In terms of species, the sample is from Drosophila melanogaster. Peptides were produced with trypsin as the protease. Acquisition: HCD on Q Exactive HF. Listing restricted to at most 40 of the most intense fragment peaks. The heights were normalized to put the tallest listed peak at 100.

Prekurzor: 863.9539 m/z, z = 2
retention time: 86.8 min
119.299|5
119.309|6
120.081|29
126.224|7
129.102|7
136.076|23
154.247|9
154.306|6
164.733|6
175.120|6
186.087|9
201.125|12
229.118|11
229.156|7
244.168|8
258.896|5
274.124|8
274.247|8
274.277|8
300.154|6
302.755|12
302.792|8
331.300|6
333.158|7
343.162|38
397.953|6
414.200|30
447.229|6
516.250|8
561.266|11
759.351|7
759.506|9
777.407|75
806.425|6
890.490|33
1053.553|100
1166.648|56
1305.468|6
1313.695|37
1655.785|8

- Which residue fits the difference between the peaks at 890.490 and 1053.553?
  Gap: 163.063 | Match: tyrosine (Y) | Residue mass: 163.063

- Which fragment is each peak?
  120.08 imm(F); 136.08 imm(Y); 175.12 y1; 186.09 internal-NA; 201.13 a2; 229.12 b2; 333.16 internal-NAF; 343.16 b3; 414.20 b4; 516.25 y5-NH3; 561.27 b5; 777.41 y7; 890.49 y8; 1053.55 y9; 1166.65 y10; 1313.70 y11

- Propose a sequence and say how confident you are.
  1) DLNAFIYLPFGFGPR (99%)

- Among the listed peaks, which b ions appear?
  b2, b3, b4 and b5.

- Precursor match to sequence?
  The error is +3.1 ppm, given a calculated m/z of 863.9512.

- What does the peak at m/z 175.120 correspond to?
  What appears at m/z 175.120 is y1, namely the last residue (R), charge 1+.